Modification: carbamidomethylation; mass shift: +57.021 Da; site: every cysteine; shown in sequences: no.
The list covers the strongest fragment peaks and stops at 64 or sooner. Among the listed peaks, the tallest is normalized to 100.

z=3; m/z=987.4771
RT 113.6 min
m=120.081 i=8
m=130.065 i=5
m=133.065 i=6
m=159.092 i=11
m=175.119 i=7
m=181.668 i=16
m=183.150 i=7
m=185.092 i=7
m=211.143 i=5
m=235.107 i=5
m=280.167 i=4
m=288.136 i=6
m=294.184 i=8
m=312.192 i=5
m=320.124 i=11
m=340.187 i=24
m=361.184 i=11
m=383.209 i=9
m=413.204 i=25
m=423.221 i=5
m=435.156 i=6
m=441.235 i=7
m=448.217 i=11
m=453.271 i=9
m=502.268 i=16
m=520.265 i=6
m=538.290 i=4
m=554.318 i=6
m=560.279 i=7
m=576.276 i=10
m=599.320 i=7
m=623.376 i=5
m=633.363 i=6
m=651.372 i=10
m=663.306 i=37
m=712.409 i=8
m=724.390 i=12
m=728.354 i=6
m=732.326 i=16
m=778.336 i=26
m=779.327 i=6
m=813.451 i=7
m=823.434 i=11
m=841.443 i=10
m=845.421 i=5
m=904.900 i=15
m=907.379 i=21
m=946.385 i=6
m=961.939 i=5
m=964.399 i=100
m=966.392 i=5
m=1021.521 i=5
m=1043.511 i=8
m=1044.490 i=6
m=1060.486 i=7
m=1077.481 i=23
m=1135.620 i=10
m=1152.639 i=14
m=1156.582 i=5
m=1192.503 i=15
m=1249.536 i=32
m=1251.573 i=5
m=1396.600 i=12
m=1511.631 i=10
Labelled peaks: 120.081 (imm F) | 159.092 (imm W) | 175.119 (y1) | 183.150 (internal PI-CO) | 185.092 (internal PS) | 211.143 (internal PI) | 288.136 (internal TW) | 294.184 (internal TPI-H2O) | 312.192 (internal TPI) | 320.124 (internal DFG) | 340.187 (internal PIE) | 361.184 (y3) | 383.209 (b3-H2O) | 413.204 (internal PSID) | 441.235 (internal TPIE) | 448.217 (y4) | 502.268 (b4) | 538.290 (internal PIEPT) | 576.276 (y6) | 599.320 (b5) | 651.372 (internal PIEPTL) | 663.306 (y7) | 712.409 (b6) | 778.336 (y8) | 813.451 (a7) | 823.434 (b7-H2O) | 841.443 (b7) | 904.900 (y18++) | 907.379 (y9) | 946.385 (y10-H2O) | 964.399 (y10) | 1060.486 (y21++) | 1077.481 (y11) | 1152.639 (b10) | 1192.503 (y12) | 1249.536 (y13) | 1396.600 (y14) | 1511.631 (y15)
Match: ITWTPIEPTLPSIDFGDLGEDSGASGER
Certainty: 99%
PTMs: none
Chemical formula: C130H198N32O47
Theoretical neutral mass: 2959.4087 Da
Error: +0.3 ppm
Cleavages seen: 18 of 27
Taxon: Mycobacterium tuberculosis
Precursor neutral mass: 2959.409 Da
Order not shown by the fragments: I1-T4, P8-L10, P11-I13, G23-A24, G26-E27

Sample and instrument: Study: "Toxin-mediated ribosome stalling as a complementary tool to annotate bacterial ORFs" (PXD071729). Organism: Mycobacterium tuberculosis H37Rv. The peptides result from digestion with trypsin. The measurements were made on Orbitrap Eclipse.